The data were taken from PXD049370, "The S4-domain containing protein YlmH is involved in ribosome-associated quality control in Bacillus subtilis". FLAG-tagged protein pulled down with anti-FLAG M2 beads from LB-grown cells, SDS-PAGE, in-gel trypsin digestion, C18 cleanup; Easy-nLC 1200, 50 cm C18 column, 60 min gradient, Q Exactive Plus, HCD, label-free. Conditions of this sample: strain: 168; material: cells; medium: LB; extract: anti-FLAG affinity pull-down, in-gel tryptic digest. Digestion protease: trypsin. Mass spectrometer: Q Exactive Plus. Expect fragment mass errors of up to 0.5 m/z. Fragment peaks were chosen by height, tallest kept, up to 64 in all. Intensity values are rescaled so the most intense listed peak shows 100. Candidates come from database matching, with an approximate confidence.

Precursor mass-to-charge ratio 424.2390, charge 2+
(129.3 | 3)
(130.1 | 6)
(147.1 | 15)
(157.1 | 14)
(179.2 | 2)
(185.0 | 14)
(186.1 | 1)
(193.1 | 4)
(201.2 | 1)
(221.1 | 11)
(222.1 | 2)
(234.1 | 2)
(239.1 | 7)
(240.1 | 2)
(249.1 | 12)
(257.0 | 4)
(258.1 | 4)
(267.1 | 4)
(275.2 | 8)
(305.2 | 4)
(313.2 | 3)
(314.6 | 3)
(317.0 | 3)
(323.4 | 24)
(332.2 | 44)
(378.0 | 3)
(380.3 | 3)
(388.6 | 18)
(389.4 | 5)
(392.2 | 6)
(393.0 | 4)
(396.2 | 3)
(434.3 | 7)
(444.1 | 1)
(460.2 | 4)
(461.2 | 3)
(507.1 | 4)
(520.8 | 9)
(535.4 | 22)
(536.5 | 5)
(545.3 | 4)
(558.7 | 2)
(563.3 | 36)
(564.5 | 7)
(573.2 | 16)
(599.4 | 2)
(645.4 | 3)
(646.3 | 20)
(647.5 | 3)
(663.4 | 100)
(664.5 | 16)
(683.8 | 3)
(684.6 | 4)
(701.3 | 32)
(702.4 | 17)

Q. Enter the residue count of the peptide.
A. Peptide length = 7 residues.

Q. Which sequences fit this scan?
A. ALQM(+15.99)IQK 99%

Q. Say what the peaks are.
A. 147.1 = y1, 275.2 = y2, 535.4 = y4, 663.4 = y5, 332.2 = y5^2+, 185.0 = b2, 313.2 = b3, 460.2 = b4, 573.2 = b5, 701.3 = b6, 130.1 = y1-NH3, 258.1 = y2-NH3, 646.3 = y5-NH3, 157.1 = a2, 388.6 = y6^2+ or y3, 536.5 = y4 13C, 647.5 = y5-NH3 13C, 664.5 = y5 13C, 702.4 = b6 13C

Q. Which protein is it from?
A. Uncharacterized protein YtoI (ytoI, O34921), residues 305 to 311.

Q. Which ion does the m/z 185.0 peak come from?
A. The peak at m/z 185.0 is the ion b2, which here means the first 2 residues (AL), charge 1+.

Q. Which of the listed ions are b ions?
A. b2, b3, b4, b5 and b6.